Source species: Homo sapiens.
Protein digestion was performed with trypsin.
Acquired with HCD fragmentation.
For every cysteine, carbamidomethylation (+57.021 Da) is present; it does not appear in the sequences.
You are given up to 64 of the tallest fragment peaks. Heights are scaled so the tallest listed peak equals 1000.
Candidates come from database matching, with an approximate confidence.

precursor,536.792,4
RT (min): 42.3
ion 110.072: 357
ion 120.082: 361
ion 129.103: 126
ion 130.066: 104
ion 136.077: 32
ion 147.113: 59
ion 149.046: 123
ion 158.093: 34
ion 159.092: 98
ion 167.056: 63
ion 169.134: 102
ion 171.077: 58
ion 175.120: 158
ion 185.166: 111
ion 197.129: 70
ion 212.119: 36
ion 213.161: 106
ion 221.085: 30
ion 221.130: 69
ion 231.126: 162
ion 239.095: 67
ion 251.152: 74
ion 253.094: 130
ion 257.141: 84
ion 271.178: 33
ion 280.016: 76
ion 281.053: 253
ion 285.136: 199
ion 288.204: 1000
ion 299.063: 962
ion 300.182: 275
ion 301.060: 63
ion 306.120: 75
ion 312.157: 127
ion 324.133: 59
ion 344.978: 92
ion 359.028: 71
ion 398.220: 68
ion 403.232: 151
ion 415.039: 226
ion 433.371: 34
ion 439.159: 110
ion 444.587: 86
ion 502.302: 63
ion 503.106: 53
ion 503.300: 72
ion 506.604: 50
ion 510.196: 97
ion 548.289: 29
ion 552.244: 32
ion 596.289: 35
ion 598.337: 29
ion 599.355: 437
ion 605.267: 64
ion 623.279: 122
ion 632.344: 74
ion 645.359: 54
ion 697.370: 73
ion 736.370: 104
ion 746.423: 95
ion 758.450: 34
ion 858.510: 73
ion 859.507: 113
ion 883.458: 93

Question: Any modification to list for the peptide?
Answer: Nope.

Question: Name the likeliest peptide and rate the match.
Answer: ADHDALLFHLKHFPVDLR
Confidence: 0.99

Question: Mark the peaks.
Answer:
175.120,y1
288.204,y2
403.232,y3
502.302,y4
599.355,y5
300.182,y5(2+)
746.423,y6
324.133,b3
439.159,b4
510.196,b5
623.279,b6
736.370,b7
548.289,b14(3+)
158.093,y1-NH3
271.178,y2-NH3
306.120,b3-H2O
605.267,b6-H2O
169.134,internal PV-CO
197.129,internal PV
251.152,internal HL
253.094,internal DH
257.141,internal FH-CO
285.136,internal FH
312.157,internal PVD
398.220,internal LFH
110.072,Imm-H
120.082,Imm-F

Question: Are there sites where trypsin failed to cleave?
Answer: Count: 1. Location: after K11.

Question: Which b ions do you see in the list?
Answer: b3, b4, b5, b6, b7 and b14.

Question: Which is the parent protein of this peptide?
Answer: Asialoglycoprotein receptor 2 (ASGR2, P07307), residues 141 to 158.

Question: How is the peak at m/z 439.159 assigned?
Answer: m/z 439.159 is assigned as b4, that is, the first 4 residues (ADHD), charge 1+.